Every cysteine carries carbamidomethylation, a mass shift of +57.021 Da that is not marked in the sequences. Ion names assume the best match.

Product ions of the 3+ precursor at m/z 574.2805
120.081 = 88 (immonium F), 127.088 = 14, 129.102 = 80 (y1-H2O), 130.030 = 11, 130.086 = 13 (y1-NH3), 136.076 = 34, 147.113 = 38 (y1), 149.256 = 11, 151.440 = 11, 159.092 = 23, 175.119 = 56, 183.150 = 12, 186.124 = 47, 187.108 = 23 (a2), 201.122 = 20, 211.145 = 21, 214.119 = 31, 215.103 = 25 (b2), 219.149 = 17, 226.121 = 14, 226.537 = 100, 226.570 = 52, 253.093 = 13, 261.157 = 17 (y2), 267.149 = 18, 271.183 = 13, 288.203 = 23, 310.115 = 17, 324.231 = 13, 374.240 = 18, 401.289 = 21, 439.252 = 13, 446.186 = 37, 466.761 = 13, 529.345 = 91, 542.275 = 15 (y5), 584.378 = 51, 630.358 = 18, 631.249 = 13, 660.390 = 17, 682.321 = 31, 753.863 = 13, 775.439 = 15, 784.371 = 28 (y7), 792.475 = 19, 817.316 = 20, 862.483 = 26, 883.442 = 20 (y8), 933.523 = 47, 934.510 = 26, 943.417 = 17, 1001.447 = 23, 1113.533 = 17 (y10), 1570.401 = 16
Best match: VDVFFTEVNQSGHNK
Confidence: very strong
PTMs: none; Chemical formula: C76H113N21O25; Share of listed intensity explained: 25%; Backbone bonds with an ion: 7 of 14; Observed mass: 1719.820 Da; Order not shown by the fragments: V1-D2, V3-F5, T6-E7, N9-Q10, S11-H13

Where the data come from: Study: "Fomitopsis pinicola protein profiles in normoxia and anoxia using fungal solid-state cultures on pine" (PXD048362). Organism(s): Fomitopsis pinicola. Protease used: trypsin. Acquisition was done on Orbitrap Exploris 480.